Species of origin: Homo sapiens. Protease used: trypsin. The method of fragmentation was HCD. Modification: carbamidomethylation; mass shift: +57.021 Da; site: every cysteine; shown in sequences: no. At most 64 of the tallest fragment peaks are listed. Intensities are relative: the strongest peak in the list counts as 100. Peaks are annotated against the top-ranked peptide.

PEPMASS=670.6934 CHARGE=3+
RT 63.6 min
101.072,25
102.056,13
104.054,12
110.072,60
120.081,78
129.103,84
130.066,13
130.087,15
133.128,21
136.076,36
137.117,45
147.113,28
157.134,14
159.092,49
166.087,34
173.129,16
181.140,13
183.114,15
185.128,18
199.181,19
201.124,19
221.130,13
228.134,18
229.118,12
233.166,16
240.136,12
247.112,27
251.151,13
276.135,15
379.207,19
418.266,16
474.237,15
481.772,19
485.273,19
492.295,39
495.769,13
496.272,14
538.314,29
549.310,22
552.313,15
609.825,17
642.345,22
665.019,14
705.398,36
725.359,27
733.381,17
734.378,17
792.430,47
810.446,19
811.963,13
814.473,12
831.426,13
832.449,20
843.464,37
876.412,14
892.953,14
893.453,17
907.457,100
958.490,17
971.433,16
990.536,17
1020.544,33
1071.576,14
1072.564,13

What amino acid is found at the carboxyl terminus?
Lysine [K].

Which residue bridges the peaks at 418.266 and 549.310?
The match is methionine (M): gap 131.044, residue mass 131.040.

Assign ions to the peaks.
y1 at 147.113 | y4 at 418.266 | y5 at 549.310 | y7 at 705.398 | y8 at 792.430 | y9 at 907.457 | y10 at 1020.544 | b4 at 485.273 | b7 at 843.464 | b8 at 990.536 | b8^2+ at 495.769 | b9^2+ at 552.313 | b10^2+ at 609.825 | y1-H2O at 129.103 | y1-NH3 at 130.087 | y4-NH3^2+ at 201.124 | b2-NH3 at 240.136 | b15-H2O^2+ at 831.426 | precursor-NH3^3+ at 665.019 | imm Q at 101.072 | imm E at 102.056 | imm M at 104.054 | imm F at 120.081 | b8^2+ isotope at 496.272

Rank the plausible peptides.
KQDLKETFIDSGVMSAIK
Chance of being right: 99%

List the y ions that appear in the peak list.
y1, y4, y5, y7, y8, y9 and y10.

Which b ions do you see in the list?
b4, b7, b8, b9 and b10.